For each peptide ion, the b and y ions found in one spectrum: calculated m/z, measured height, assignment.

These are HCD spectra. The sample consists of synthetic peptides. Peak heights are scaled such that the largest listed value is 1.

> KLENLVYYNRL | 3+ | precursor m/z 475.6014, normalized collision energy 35
827.44 = 0.05 <y_6>
728.37 = 1.00 <y_5>
697.42 = 0.09 <b_6>
598.36 = 0.51 <b_5>
565.31 = 0.51 <y_4>
485.27 = 0.22 <b_4>
402.25 = 0.23 <y_3>
371.23 = 0.05 <b_3>
364.69 = 0.03 <y_5(2+)>
288.20 = 0.03 <y_2>
283.16 = 0.01 <y_4(2+)>
242.19 = 0.03 <b_2>
132.10 = 0.04 <y_1>

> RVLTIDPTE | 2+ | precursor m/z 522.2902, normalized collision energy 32
896.52 = 0.12 <b_8>
795.47 = 0.04 <b_7>
698.42 = 1.00 <b_6>
583.39 = 0.14 <b_5>
470.31 = 0.07 <b_4>
461.19 = 0.03 <y_4>
369.26 = 0.03 <b_3>
346.16 = 0.21 <y_3>
249.11 = 0.09 <y_2>
148.06 = 0.23 <y_1>

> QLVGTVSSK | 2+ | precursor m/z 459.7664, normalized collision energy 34
790.47 = 0.04 <y_8>
677.38 = 0.63 <y_7>
578.31 = 1.00 <y_6>
521.29 = 0.14 <y_5>
420.25 = 0.19 <y_4>
341.22 = 0.04 <b_3>
339.20 = 0.04 <y_7(2+)>
321.18 = 0.60 <y_3>
242.15 = 0.15 <b_2>
234.14 = 0.27 <y_2>
147.11 = 0.43 <y_1>

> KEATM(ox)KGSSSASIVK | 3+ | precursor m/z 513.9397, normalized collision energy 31
963.55 = 0.10 <y_10>
835.45 = 0.59 <y_9>
778.43 = 0.27 <y_8>
706.36 = 1.00 <y_14(2+)>
705.36 = 0.10 <b_6>
697.35 = 0.39 <b_14(2+)>
691.40 = 0.33 <y_7>
647.82 = 0.31 <b_13(2+)>
641.84 = 0.80 <y_13(2+)>
606.32 = 0.20 <y_12(2+)>
604.37 = 0.22 <y_6>
591.28 = 0.45 <b_12(2+)>
577.27 = 0.24 <b_5>
555.79 = 0.12 <y_11(2+)>
547.76 = 0.06 <b_11(2+)>
517.33 = 0.14 <y_5>
512.24 = 0.04 <b_10(2+)>
482.28 = 0.18 <y_10(2+)>
468.73 = 0.04 <b_9(2+)>
446.30 = 0.12 <y_4>
430.23 = 0.08 <b_4>
425.21 = 0.10 <b_8(2+)>
381.69 = 0.12 <b_7(2+)>
359.27 = 0.06 <y_3>
353.18 = 0.06 <b_6(2+)>
346.20 = 0.04 <y_7(2+)>
329.18 = 0.08 <b_3>
258.14 = 0.10 <b_2>
246.18 = 0.53 <y_2>
147.11 = 0.96 <y_1>

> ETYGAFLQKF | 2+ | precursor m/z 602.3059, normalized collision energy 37
973.51 = 0.10 <y_8>
910.43 = 0.13 <b_8>
810.45 = 0.34 <y_7>
753.43 = 0.10 <y_6>
682.39 = 0.23 <y_5>
535.32 = 0.17 <y_4>
522.22 = 0.04 <b_5>
422.24 = 0.20 <y_3>
294.18 = 1.00 <y_2>
231.10 = 0.18 <b_2>
166.09 = 0.37 <y_1>

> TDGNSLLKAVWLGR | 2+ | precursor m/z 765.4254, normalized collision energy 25
1355.73 = 0.01 <b_13>
1313.77 = 0.02 <y_12>
1298.71 = 0.03 <b_12>
1185.63 = 0.03 <b_11>
1142.70 = 0.06 <y_10>
1055.67 = 0.10 <y_9>
999.55 = 0.11 <b_10>
942.59 = 0.26 <y_8>
900.48 = 0.07 <b_9>
829.50 = 0.34 <y_7>
714.90 = 0.07 <y_13(2+)>
701.41 = 0.37 <y_6>
701.35 = 0.07 <b_7>
657.39 = 1.00 <y_12(2+)>
630.37 = 0.15 <y_5>
628.88 = 0.04 <y_11(2+)>
588.26 = 0.08 <b_6>
571.86 = 0.07 <y_10(2+)>
531.30 = 0.23 <y_4>
528.34 = 0.01 <y_9(2+)>
475.18 = 0.04 <b_5>
388.15 = 0.03 <b_4>
345.22 = 0.08 <y_3>
274.10 = 0.02 <b_3>
232.14 = 0.10 <y_2>
217.08 = 0.03 <b_2>
175.12 = 0.04 <y_1>

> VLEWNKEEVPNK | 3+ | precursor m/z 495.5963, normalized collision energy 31
1143.58 = 0.07 <y_9>
1028.50 = 0.11 <b_8>
957.50 = 0.18 <y_8>
843.46 = 0.14 <y_7>
715.36 = 0.18 <y_6>
693.36 = 0.36 <y_11(2+)>
636.81 = 0.49 <y_10(2+)>
586.32 = 0.08 <y_5>
572.29 = 0.33 <y_9(2+)>
564.29 = 0.05 <b_9(2+)>
479.25 = 0.09 <y_8(2+)>
457.28 = 0.18 <y_4>
422.23 = 0.04 <y_7(2+)>
358.21 = 1.00 <y_3>
342.20 = 0.04 <b_3>
261.16 = 0.15 <y_2>
213.16 = 0.30 <b_2>
147.11 = 0.12 <y_1>

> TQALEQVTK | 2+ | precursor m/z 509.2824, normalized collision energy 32
916.51 = 0.02 <y_8>
788.45 = 0.96 <y_7>
717.41 = 0.26 <y_6>
604.33 = 0.23 <y_5>
543.28 = 0.01 <b_5>
475.29 = 0.15 <y_4>
458.76 = 0.01 <y_8(2+)>
414.23 = 0.03 <b_4>
359.21 = 0.03 <y_6(2+)>
347.23 = 0.14 <y_3>
301.15 = 0.27 <b_3>
248.16 = 0.20 <y_2>
230.11 = 1.00 <b_2>
147.11 = 0.08 <y_1>

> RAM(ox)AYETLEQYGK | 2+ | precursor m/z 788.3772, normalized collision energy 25
1429.64 = 0.20 <b_12>
1372.62 = 0.45 <b_11>
1209.56 = 0.84 <b_10>
1081.50 = 0.82 <b_9>
952.46 = 0.49 <b_8>
839.37 = 0.32 <b_7>
838.43 = 0.18 <y_7>
738.32 = 0.29 <b_6>
737.38 = 0.09 <y_6>
715.32 = 0.03 <b_12(2+)>
686.81 = 0.17 <b_11(2+)>
624.30 = 0.20 <y_5>
609.28 = 0.10 <b_5>
605.28 = 0.08 <b_10(2+)>
541.25 = 0.26 <b_9(2+)>
495.26 = 0.43 <y_4>
476.73 = 0.15 <b_8(2+)>
446.22 = 0.02 <b_4>
420.19 = 0.04 <b_7(2+)>
375.18 = 0.10 <b_3>
367.20 = 1.00 <y_3>
204.13 = 0.88 <y_2>
147.11 = 0.25 <y_1>

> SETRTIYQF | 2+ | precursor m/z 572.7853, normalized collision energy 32
979.48 = 0.37 <b_8>
928.49 = 0.15 <y_7>
851.43 = 0.95 <b_7>
827.44 = 0.02 <y_6>
688.36 = 1.00 <b_6>
671.34 = 0.03 <y_5>
575.28 = 0.23 <b_5>
474.23 = 0.10 <b_4>
457.21 = 0.04 <y_3>
426.22 = 0.03 <b_7(2+)>
344.68 = 0.04 <b_6(2+)>
294.14 = 0.11 <y_2>
288.14 = 0.03 <b_5(2+)>
217.08 = 0.16 <b_2>
166.09 = 0.47 <y_1>

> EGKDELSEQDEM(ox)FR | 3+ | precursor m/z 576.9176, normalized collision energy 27
1057.43 = 0.06 <y_8>
970.39 = 0.14 <y_7>
888.39 = 0.17 <b_8>
841.35 = 0.58 <y_6>
800.35 = 0.01 <y_13(2+)>
771.84 = 0.01 <y_12(2+)>
759.35 = 0.17 <b_7>
713.29 = 1.00 <y_5>
672.32 = 0.22 <b_6>
598.27 = 0.37 <y_4>
559.24 = 0.24 <b_5>
529.22 = 0.04 <y_8(2+)>
485.70 = 0.03 <y_7(2+)>
469.22 = 0.20 <y_3>
444.70 = 0.06 <b_8(2+)>
430.19 = 0.04 <b_4>
421.18 = 0.15 <y_6(2+)>
380.18 = 0.05 <b_7(2+)>
357.15 = 0.04 <y_5(2+)>
322.19 = 0.21 <y_2>
175.12 = 0.10 <y_1>

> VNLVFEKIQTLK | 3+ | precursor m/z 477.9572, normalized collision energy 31
1105.66 = 0.22 <y_9>
1006.59 = 0.79 <y_8>
859.52 = 0.46 <y_7>
730.48 = 0.48 <y_6>
666.90 = 0.35 <y_11(2+)>
609.88 = 0.33 <y_10(2+)>
602.39 = 0.36 <y_5>
553.33 = 0.46 <y_9(2+)>
503.80 = 1.00 <y_8(2+)>
489.30 = 0.19 <y_4>
472.28 = 0.09 <b_8(2+)>
430.27 = 0.08 <y_7(2+)>
426.27 = 0.01 <b_4>
365.74 = 0.10 <y_6(2+)>
361.24 = 0.14 <y_3>
327.20 = 0.37 <b_3>
260.20 = 0.11 <y_2>
214.12 = 0.59 <b_2>
147.11 = 0.22 <y_1>